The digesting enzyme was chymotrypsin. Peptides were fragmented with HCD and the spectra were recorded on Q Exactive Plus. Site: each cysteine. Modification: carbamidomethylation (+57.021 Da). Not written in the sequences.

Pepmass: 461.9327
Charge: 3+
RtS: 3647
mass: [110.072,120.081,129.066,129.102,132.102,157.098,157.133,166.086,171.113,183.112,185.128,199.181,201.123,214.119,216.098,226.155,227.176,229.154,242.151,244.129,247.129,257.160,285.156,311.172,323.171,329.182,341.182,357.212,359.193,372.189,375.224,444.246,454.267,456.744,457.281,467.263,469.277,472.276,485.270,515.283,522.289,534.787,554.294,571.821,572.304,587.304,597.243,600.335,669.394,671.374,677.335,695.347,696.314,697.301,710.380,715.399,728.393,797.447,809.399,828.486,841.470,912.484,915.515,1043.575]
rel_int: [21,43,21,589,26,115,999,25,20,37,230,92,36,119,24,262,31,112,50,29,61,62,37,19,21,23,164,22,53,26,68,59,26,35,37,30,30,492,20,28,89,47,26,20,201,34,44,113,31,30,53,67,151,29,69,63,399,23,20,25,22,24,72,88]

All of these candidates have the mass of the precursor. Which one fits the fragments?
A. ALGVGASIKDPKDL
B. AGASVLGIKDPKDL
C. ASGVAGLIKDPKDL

A (ALGVGASIKDPKDL). Matched b and y ions per candidate: 16 for A, 9 for B and 9 for C.

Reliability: 99%
Marked peaks: {"129.066": "internal GA", "129.102": "internal GV-28", "132.102": "y1", "157.098": "internal GV", "157.133": "a2", "171.113": "internal LG", "183.112": "internal SI-18", "185.128": "b2", "201.123": "internal SI", "214.119": "internal GVG", "216.098": "internal GAS", "226.155": "internal PK", "242.151": "b3", "244.129": "internal KD", "247.129": "y2", "285.156": "internal GVGA", "329.182": "internal GASI", "341.182": "internal KDP", "357.212": "y3-18", "375.224": "y3", "444.246": "internal SIKD", "454.267": "y4-18", "469.277": "b6", "472.276": "y4", "485.270": "y9-17^2", "522.289": "y10^2", "571.821": "y11^2", "587.304": "y5", "600.335": "y12^2", "669.394": "b8", "715.399": "y6", "828.486": "y7", "915.515": "y8", "1043.575": "y10"}